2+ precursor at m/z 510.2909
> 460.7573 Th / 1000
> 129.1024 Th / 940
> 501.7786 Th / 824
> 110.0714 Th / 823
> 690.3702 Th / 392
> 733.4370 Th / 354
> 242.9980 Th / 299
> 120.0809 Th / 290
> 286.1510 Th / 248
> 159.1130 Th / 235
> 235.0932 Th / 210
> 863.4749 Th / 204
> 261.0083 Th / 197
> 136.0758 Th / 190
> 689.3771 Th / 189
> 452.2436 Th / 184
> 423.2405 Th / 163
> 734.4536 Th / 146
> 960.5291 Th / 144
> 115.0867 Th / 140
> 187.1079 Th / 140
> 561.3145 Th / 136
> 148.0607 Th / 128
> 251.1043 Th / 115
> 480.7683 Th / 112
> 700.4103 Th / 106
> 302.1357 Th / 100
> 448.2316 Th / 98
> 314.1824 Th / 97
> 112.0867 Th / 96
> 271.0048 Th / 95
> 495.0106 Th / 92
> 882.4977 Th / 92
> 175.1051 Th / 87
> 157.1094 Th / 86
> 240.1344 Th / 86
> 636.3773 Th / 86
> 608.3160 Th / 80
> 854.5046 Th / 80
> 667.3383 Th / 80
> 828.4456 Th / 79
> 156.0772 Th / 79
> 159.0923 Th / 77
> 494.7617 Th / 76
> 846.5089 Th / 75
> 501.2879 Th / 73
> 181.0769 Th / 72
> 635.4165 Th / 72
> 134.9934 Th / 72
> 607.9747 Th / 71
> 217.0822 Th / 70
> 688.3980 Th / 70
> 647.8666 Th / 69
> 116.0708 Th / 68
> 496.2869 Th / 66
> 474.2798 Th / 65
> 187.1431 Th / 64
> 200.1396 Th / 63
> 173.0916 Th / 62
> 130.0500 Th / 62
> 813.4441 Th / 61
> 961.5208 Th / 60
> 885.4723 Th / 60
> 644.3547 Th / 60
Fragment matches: 175.11 is y2; 700.41 is y6; 863.47 is y7; 448.23 is b3; 561.31 is b4; 689.38 is b5; 423.24 is b6++; 314.18 is y3-NH3; 828.45 is b6-NH3; 885.47 is b7-NH3; 501.29 is precursor-H2O++; 501.78 is precursor-NH3++; 112.09 is imm(R-NH3); 136.08 is imm(Y)
Match: RYQLQRGV (0.99)
Theoretical neutral mass: 1018.5672 Da | Matched intensity: 22% | Precursor neutral mass: 1018.567 Da | Order not shown by the fragments: G7-V8

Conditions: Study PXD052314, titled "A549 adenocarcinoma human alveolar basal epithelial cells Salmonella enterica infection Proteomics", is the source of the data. Species in the dataset: Escherichia coli and Homo sapiens. The sample: strain: A549; material: cells. Undigested sample; no protease applied. For these measurements the instrument was Orbitrap Exploris 480 and fragmentation was done by HCD.